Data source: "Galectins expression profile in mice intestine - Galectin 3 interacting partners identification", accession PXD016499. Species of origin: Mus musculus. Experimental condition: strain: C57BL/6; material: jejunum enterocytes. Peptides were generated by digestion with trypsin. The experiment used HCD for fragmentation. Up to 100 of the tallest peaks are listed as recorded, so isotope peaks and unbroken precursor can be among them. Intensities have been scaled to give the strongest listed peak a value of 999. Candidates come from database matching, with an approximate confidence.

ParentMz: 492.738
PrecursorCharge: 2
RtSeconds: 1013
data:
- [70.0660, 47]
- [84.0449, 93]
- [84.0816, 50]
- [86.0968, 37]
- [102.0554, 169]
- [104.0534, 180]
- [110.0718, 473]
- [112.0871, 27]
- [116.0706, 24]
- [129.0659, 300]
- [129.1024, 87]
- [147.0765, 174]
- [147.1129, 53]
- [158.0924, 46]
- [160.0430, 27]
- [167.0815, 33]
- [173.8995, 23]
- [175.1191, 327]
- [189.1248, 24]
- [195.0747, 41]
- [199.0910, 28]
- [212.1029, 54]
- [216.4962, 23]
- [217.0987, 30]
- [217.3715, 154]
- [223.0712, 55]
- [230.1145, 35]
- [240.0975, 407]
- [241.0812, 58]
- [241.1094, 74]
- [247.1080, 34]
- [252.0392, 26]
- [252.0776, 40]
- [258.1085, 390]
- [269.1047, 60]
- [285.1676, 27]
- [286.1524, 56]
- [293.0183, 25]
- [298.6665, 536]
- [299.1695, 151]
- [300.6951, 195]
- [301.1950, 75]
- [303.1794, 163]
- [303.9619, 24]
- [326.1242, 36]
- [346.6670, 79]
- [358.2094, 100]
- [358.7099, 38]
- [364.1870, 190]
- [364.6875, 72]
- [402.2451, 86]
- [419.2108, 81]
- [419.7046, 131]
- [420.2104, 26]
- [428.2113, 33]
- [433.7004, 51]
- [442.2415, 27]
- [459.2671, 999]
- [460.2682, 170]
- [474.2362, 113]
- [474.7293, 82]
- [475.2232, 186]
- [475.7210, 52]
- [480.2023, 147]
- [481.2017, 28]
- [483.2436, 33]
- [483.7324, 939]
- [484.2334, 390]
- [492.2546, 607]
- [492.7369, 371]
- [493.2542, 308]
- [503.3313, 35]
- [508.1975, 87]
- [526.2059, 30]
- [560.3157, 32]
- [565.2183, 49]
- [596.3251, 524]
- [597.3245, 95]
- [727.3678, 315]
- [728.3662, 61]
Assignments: 175.1191 (y1) | 303.1794 (y2) | 402.2451 (y3) | 459.2671 (y4) | 596.3251 (y5) | 298.6665 (y5^2+) | 727.3678 (y6) | 364.1870 (y6^2+) | 428.2113 (y7^2+) | 258.1085 (b2) | 526.2059 (b4) | 158.0924 (y1-NH3) | 285.1676 (y2-H2O) | 286.1524 (y2-NH3) | 442.2415 (y4-NH3) | 419.7046 (y7-NH3^2+) | 240.0975 (b2-H2O) | 241.0812 (b2-NH3) | 508.1975 (b4-H2O) | 565.2183 (b5-H2O) | 102.0554 (a1) | 230.1145 (a2) | 483.7324 (precursor-H2O^2+) | 492.7369 (precursor^2+) | 241.1094 (internal-MH-CO) | 269.1047 (internal-MH) | 84.0449 (imm. E-H2O) | 104.0534 (imm. M) | 110.0718 (imm. H) | 112.0871 (imm. R-NH3) | 299.1695 (y5^2+ isotope) | 364.6875 (y6^2+ isotope) | 420.2104 (y7-NH3^2+ isotope) | 460.2682 (y4 isotope) | 484.2334 (precursor-H2O^2+ isotope) | 597.3245 (y5 isotope) | 728.3662 (y6 isotope)
Sequences that fit: {"EQMHGVQR": "99%"}
Mods: none; Explained intensity: 68%; Backbone bonds with an ion: 7 of 7; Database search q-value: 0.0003; Order not shown by the fragments: none